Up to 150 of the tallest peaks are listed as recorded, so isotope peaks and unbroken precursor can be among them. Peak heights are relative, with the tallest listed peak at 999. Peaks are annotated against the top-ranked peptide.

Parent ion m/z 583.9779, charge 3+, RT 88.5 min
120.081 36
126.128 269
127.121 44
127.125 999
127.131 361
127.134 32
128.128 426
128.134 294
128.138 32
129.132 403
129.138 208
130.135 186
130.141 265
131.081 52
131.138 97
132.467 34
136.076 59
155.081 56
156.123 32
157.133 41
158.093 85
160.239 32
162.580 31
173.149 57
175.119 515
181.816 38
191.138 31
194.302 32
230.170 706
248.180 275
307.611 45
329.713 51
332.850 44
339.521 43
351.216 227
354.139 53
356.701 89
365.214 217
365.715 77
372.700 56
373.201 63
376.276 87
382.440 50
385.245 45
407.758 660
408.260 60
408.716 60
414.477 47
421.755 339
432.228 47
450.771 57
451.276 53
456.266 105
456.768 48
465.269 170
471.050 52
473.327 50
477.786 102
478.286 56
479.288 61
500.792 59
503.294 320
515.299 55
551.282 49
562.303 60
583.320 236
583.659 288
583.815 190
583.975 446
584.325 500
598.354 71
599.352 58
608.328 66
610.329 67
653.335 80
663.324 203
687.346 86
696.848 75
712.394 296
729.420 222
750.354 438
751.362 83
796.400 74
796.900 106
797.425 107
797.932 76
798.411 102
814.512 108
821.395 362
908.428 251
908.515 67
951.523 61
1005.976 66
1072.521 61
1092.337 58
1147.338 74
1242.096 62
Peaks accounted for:
175.119	y1
503.294	y5
663.324	y6
750.354	y7
821.395	y8
908.428	y9
729.420	b5
365.214	b5++
421.755	b6++
465.269	b7++
500.792	b8++
158.093	y1-NH3
598.354	b4-NH3
712.394	b5-NH3
356.701	b5-NH3++
456.266	b7-H2O++
687.346	b12-H2O++
583.975	parent+++
230.170	whole tag
126.128	reporter ion
127.121	reporter ion
127.125	reporter ion
127.131	reporter ion
127.134	reporter ion
128.128	reporter ion
128.134	reporter ion
128.138	reporter ion
129.132	reporter ion
129.138	reporter ion
130.135	reporter ion
130.141	reporter ion
131.138	reporter ion
365.715	b5++ isotope
456.768	b7-H2O++ isotope
751.362	y7 isotope
Proposed peptide: (+229.16)-RATGNLSASC(+57.02)GSALR
Confidence: firm, 99%
Other possibilities: none
PTMs: a TMT 6/10/11-plex tag on the N-terminus and carbamidomethylation on C10
Formula: C67[13C]4H125N24[15N]O24S
Calculated monoisotopic mass: 1748.9155 Da
Intensity explained: 61%
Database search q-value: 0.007
Precursor neutral mass: 1748.912 Da
Order taken from the database: R1-N5, G11-L14

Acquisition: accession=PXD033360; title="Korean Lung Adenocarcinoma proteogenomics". Derived from Homo sapiens. Sample details: material: lung tissue; clinical group: never-smoker lung adenocarcinoma without EGFR or ALK alteration; extract: tryptic peptides, high-pH reversed-phase fraction, global proteome; fraction: 11. Enzyme: trypsin. The mass spectrometer used was Q Exactive, with HCD as the fragmentation method.